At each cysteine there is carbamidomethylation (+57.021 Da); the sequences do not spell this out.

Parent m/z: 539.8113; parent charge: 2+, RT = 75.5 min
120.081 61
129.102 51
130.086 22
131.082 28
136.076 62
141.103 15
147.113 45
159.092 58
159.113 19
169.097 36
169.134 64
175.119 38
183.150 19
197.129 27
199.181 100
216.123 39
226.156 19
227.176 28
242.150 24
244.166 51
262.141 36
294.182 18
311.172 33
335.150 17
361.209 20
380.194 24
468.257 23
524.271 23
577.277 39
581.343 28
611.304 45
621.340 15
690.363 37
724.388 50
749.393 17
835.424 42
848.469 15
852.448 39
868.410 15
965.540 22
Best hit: ILQLSYVDK, firm
Modified residues: none
Chemical formula: C50H83N11O15
Theoretical neutral mass: 1077.6070 Da
Precursor mass error: +1.0 ppm
Share of listed intensity explained: 43%
Bonds covered: 8 of 8
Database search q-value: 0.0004
From protein: Signal recognition particle receptor alpha subunit (778512, Q0N2R5)
Location: 73-81
Organism: Bombyx mori
Residues whose order the peaks leave open: none
Peak annotations:
a2: 199.181
Y immonium: 136.076
y1-H2O: 129.102
y6: 724.388
y1: 147.113
y5: 611.304
y7-NH3: 835.424
y7: 852.448
y2: 262.141
b2: 227.176
y4: 524.271
y1-NH3: 130.086
y8: 965.540
y3: 361.209

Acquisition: This one is from Bombyx mori. Experimental condition: material: whole animal; time: egg, freshly laid (white); stage: egg. Proteins were subjected to digestion with trypsin. MS instrument: Orbitrap Exploris 480 | fragmentation: HCD.